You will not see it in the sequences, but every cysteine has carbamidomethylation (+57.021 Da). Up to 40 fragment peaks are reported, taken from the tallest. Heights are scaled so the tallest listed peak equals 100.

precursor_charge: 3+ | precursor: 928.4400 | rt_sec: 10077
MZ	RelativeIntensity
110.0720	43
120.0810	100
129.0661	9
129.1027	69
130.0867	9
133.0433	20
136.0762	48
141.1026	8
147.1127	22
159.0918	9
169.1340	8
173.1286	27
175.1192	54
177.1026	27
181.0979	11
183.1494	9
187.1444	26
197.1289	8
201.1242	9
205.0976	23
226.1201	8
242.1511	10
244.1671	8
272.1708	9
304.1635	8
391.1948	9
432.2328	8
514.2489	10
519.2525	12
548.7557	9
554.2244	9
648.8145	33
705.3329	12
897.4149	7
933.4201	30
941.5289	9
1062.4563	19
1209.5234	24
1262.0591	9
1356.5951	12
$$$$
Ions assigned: 175.1192 y1, 391.1948 y3, 519.2525 y4, 705.3329 y5, 933.4201 y7, 1062.4563 y8, 1209.5234 y9, 1356.5951 y10, 205.0976 b2, 304.1635 b3, 514.2489 b9^2+, 548.7557 b10-H2O^2+, 648.8145 b12-H2O^2+, 177.1026 a2, 173.1286 int(VT-CO), 201.1242 int(VT), 110.0720 immonium H, 120.0810 immonium F, 159.0918 immonium W
Assignment: GFVKDVHEDSVTIFFENNWQSER
Estimated probability: 99%
PTMs: none; Chemical formula: C125H179N33O40; Precursor mass error: -0.2 ppm; Intensity explained: 59%; Protein's organism: Homo sapiens; Observed mass: 2782.298 Da; Order not shown by the fragments: G1-F2, K4-D9, S10-I13, S21-E22

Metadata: The biological source of the sample is Homo sapiens. Conditions of this sample: material: fibroblast cells; treatment: interleukin 1-beta; extract: nuclear protein fraction; method: data-dependent LC-MS/MS, Q Exactive, label-free. Digestion protease: trypsin. Fragmented by HCD.